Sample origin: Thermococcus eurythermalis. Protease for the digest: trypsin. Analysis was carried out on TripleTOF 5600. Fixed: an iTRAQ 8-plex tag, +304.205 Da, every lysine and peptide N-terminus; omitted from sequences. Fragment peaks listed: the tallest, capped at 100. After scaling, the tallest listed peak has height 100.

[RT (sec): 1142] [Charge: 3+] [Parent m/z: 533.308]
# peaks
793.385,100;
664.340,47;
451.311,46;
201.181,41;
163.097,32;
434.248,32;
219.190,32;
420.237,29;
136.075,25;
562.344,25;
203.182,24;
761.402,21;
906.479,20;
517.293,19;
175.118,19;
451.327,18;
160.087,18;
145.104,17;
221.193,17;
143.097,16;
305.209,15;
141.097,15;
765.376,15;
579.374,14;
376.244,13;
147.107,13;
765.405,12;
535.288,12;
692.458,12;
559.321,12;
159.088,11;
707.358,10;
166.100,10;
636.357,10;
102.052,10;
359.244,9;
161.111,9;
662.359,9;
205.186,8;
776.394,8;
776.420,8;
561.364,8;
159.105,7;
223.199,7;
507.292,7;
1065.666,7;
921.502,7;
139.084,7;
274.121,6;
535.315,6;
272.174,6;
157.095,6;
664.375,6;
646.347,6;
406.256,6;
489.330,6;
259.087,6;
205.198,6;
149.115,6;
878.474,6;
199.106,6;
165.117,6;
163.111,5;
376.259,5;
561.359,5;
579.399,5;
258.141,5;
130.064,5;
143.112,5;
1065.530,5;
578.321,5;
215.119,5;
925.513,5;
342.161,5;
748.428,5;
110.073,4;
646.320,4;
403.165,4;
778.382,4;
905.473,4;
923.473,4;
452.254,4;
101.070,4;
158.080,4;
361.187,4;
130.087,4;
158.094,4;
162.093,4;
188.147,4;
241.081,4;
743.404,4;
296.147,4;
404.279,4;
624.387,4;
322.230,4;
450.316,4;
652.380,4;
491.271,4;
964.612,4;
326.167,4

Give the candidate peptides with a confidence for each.
1. ETEEILQK (confidence 0.98)

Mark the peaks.
101.070 is immonium Q | 305.209 is whole tag | 406.256 is a1 | 434.248 is b1 | 451.311 is y1 | 517.293 is b2-H2O | 561.364 is y2-H2O | 562.344 is y2-NH3 | 579.374 is y2 | 636.357 is a3 | 664.340 is b3 | 692.458 is y3 | 793.385 is b4 | 878.474 is a5 | 906.479 is b5

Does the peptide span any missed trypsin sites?
None.

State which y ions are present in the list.
y1, y2 and y3.

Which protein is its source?
3-isopropylmalate dehydratase (TEU_06475, A0A097QU37), residues 234 to 241.

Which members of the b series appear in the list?
b1, b3, b4 and b5.